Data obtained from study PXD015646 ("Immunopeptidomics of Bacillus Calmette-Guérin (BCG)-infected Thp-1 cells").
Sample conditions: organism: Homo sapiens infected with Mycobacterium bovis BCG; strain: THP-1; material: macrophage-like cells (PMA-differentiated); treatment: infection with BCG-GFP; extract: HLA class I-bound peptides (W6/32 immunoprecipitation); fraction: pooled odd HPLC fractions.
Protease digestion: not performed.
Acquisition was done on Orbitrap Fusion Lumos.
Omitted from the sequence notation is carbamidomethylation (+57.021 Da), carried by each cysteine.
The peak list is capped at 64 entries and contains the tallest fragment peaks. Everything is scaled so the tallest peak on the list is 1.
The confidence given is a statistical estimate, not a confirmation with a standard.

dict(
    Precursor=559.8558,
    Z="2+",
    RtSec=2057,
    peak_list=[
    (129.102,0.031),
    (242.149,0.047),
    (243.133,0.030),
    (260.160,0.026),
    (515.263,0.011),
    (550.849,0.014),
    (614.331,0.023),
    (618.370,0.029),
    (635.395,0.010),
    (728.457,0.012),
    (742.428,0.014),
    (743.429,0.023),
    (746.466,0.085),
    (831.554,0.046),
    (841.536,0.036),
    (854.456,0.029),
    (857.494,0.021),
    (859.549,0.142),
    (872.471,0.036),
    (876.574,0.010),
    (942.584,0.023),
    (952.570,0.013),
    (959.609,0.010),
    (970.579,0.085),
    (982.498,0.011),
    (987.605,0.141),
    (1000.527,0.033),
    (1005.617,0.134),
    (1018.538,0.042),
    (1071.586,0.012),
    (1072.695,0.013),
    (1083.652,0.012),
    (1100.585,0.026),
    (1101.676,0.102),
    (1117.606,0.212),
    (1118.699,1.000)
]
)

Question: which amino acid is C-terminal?
Leucine or isoleucine [L/I].

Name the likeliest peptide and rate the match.
RLYGKKIQL
Probability correct: 99%

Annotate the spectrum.
260.160 (y2 +QL); 618.370 (b5); 746.466 (b6 +K); 859.549 (b7 +I); 987.605 (b8 +Q); 242.149 (y2-H2O); 243.133 (y2-NH3); 728.457 (b6-H2O); 841.536 (b7-H2O); 970.579 (b8-NH3); 831.554 (a7); 959.609 (a8); 550.849 (parent-H2O²⁺); 1118.699 (parent)